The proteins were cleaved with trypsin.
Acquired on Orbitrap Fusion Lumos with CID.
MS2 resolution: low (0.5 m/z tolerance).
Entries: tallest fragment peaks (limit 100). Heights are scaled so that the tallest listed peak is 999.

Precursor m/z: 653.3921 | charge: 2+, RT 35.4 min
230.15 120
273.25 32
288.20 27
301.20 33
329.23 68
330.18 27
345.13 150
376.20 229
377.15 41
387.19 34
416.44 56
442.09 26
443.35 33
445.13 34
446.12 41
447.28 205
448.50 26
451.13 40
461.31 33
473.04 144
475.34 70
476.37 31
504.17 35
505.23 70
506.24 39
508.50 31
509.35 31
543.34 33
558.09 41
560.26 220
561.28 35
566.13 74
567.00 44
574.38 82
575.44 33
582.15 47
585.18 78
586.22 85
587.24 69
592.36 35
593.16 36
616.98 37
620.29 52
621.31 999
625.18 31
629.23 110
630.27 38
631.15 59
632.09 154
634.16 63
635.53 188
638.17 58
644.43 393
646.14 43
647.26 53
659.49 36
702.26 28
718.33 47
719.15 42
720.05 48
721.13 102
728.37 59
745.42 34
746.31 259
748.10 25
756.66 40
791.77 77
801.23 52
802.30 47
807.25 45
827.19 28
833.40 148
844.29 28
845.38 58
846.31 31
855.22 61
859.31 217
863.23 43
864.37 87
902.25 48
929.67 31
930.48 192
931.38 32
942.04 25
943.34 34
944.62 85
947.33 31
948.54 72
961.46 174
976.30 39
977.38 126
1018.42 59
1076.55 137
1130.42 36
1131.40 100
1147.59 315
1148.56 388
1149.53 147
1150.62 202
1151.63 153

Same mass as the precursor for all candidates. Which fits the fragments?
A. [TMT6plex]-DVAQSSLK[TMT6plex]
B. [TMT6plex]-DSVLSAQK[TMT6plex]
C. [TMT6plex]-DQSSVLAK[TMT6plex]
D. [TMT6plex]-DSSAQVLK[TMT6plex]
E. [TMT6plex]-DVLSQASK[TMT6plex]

Pick C, [TMT6plex]-DQSSVLAK[TMT6plex].

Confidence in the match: firm, 99%
Identified fragments: y1 (376.20), y2 (447.28), y4 (659.49), y6 (833.40), y7 (961.46), b1 (345.13), b2 (473.04), b4 (647.26), b6 (859.31), b7 (930.48), b4-H2O (629.23), a2 (445.13), y3 or b3 (560.26), b5 or y5 (746.31), precursor-H2O++ (644.43), y1 M+1 (377.15), b7 M+1 (931.38)